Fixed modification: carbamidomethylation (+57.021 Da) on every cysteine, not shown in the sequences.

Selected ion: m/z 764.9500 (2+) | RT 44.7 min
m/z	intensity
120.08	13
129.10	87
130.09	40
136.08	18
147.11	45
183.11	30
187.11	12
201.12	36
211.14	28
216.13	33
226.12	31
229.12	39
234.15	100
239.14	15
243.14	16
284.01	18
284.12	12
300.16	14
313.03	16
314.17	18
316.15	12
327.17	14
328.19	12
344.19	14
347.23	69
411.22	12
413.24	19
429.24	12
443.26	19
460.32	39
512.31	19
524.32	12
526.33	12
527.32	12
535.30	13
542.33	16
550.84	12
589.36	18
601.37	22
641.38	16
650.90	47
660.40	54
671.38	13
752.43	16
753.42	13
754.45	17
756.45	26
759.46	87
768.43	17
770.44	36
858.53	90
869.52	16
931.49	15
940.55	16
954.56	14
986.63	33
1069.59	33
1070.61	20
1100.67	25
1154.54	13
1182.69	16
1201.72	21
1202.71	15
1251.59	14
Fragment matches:
- 147.11: y1
- 234.15: y2
- 347.23: y3
- 460.32: y4
- 589.36: y5
- 660.40: y6
- 759.46: y7
- 858.53: y8
- 986.63: y9
- 1100.67: y10
- 550.84: y10++
- 1201.72: y11
- 601.37: y11++
- 650.90: y12++
- 229.12: b2
- 328.19: b3
- 429.24: b4
- 671.38: b6
- 770.44: b7
- 869.52: b8
- 940.55: b9
- 1069.59: b10
- 535.30: b10++
- 1182.69: b11
- 129.10: y1-H2O
- 130.09: y1-NH3
- 216.13: y2-H2O
- 542.33: y10-NH3++
- 411.22: b4-H2O
- 752.43: b7-H2O
- 753.42: b7-NH3
- 201.12: a2
- 756.45: p-NH3++
- 243.14: internal NK
- 300.16: internal VAE
- 314.17: internal AEI
- 316.15: internal DVT
- 344.19: internal TNK
- 413.24: internal VAEI
- 443.26: internal VTNK
Hits:
#1 IDVTNKVVAEILSK (confidence 99%)
Elemental formula: C68H121N17O22
Error: -1.2 ppm
Share of listed intensity explained: 76%
Backbone bonds with an ion: 12 of 13
From protein: Endophilin-A3 (SH3GL3, Q99963)
Taxon: Homo sapiens
Observed mass: 1527.885 Da
Stretches of unproven order: I1-D2

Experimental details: The material is from Homo sapiens. Protein digestion was performed with trypsin. These are HCD spectra.